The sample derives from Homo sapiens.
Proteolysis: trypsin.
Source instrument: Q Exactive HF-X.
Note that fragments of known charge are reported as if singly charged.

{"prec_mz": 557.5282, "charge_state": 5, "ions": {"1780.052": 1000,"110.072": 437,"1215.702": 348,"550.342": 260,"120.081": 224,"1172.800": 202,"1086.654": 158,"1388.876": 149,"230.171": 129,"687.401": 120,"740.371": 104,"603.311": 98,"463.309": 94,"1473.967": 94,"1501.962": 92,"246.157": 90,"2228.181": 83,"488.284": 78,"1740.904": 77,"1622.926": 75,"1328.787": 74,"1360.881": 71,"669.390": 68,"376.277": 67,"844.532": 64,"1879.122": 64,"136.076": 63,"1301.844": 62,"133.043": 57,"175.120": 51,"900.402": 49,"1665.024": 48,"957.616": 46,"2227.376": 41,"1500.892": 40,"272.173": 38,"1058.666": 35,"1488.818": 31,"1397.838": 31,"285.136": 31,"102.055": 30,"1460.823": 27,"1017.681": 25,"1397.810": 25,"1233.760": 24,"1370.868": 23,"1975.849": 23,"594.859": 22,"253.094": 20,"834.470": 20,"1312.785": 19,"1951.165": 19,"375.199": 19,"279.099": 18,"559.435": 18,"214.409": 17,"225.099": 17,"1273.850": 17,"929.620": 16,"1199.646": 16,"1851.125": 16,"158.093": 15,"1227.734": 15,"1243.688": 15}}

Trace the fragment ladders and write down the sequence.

The 5+ precursor ion, m/z 557.5282, has neutral mass 2782.605 Da.

y ladder, read from the C-terminal end, beginning with water plus a proton (19.018):
y1 376.277: +357.259 = K(+229.16)
y2 463.309: +87.032 = S
y3 550.342: +87.033 = S
y4 687.401: +137.059 = H
y5 834.470: +147.069 = F
Subtracting the last y ion from MH+: 1949.14 = an open gap

From a start of one proton (1.007), the b ions read from the N-terminal end:
b ion 1172.800: +1171.793 = an open gap
b ion 1301.844: +129.044 = E
b ion 1388.876: +87.032 = S
b ion 1501.962: +113.086 = L/I
b ion 1665.024: +163.062 = Y
b ion 1780.052: +115.028 = D
b ion 1879.122: +99.070 = V

Between the cleavages of b 1879.122 and y 834.470, by the precursor mass: 71.03 = A

So far the sequence reads (1171.793 Da)ESLYDVAFHSSK[+229.1629], with masses in place of the unread parts. Mass does not tell L from I, so L stands for either.

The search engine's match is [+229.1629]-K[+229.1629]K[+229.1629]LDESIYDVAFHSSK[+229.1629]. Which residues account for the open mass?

1171.793: [+229.1629]-K[+229.1629]K[+229.1629]LD, 1171.790 by calculation
Calculated mass 2782.604 Da; observed 2782.605 Da.

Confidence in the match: 99%
Ions assigned:
mz,ion
376.277,y_1 +K[+229.1629]
463.309,y_2 +S
550.342,y_3 +S
687.401,y_4 +H
834.470,y_5 +F
1172.800,b_4
1301.844,b_5 +E
1388.876,b_6 +S
1501.962,b_7 +I
1665.024,b_8 +Y
1780.052,b_9 +D
1879.122,b_10 +V
669.390,y_4-H2O
1370.868,b_6-H2O
559.435,a_1
1273.850,a_5
1360.881,a_6
1473.967,a_7
1851.125,a_10
225.099,int HS
279.099,int YD
285.136,int FH
102.055,imm. E
110.072,imm. H
120.081,imm. F
136.076,imm. Y
230.171,tag ion